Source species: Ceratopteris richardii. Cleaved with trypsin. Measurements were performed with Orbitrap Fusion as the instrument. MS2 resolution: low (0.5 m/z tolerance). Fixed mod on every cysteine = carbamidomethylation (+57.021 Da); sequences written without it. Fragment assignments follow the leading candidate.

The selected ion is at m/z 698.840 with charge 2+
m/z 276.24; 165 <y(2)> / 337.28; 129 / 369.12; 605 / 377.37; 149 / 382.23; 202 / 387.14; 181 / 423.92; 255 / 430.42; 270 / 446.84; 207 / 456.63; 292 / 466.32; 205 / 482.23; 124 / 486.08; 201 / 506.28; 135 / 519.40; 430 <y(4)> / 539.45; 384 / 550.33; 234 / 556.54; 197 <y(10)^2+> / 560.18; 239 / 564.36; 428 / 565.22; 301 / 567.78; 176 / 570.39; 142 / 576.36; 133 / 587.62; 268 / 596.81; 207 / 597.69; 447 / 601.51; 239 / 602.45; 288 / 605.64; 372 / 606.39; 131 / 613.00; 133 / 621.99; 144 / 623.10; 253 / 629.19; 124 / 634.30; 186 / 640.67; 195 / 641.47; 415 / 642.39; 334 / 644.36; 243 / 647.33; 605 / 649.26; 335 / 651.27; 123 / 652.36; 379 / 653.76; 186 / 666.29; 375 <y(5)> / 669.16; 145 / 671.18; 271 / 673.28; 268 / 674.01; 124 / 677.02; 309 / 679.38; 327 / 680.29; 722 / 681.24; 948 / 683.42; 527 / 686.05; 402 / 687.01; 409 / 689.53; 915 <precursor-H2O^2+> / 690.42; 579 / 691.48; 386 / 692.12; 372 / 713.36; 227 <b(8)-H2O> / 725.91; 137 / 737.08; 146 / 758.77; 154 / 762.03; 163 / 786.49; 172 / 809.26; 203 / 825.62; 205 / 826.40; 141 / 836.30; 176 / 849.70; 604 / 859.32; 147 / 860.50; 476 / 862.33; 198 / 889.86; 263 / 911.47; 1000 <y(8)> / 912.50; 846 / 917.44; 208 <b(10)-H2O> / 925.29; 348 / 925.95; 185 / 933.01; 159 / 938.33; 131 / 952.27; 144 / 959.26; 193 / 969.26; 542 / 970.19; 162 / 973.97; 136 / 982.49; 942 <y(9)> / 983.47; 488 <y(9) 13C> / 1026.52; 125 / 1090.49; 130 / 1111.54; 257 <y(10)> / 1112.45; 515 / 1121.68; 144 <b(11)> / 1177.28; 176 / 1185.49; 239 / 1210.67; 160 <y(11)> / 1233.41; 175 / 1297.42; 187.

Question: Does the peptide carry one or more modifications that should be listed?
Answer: No modifications to list.

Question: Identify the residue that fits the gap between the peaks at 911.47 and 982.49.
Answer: Peak-to-peak difference 71.02; matches alanine (A), residue mass 71.04.

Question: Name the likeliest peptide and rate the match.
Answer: VSVEAGSTFGWEK (0.99)

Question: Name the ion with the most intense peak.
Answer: m/z 911.47: y(8), the last 8 residues (GSTFGWEK), charge 1+.

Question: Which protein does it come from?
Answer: transketolase (KP509_24G032100, A0A8T2RVS4), residues 759 to 771.